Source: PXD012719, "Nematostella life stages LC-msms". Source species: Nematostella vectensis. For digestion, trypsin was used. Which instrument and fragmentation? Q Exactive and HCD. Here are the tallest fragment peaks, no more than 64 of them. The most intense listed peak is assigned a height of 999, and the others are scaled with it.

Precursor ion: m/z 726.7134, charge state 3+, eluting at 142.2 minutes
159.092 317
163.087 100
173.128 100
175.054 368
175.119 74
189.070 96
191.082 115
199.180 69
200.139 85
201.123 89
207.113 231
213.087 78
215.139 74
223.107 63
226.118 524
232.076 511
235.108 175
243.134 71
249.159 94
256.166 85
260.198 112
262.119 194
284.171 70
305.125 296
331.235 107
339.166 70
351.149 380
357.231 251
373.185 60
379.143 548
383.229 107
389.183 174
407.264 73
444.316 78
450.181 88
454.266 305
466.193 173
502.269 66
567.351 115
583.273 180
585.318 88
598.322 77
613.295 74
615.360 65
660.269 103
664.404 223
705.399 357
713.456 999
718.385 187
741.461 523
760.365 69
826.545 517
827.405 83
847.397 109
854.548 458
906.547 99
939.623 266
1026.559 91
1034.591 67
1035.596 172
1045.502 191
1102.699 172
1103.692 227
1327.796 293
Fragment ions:
713.46 y7
379.14 b3
826.55 y8
232.08 b2
351.15 a3
175.05 b1
454.27 PTAIA internal
1327.80 y12
939.62 y9
357.23 y7 2+
664.40 y12 2+
389.18 PQY internal
1102.70 y10
567.35 PTAIAI internal
260.20 y2
331.24 y3
383.23 LPTA internal
450.18 b4
256.17 AIA internal
444.32 y4
502.27 PQYI internal
Peptide call: (carb)-MGFAGNTEPQYILPTAIAIK
Posterior probability: 0.90
Close rivals: none in contention
Modified residues: carbamylation on the N-terminus
Elemental formula: C99H156N24O29S
Bond coverage: 12 of 19
Stretches of unproven order: G5-E8, P9-Q10, P14-A16, I19-K20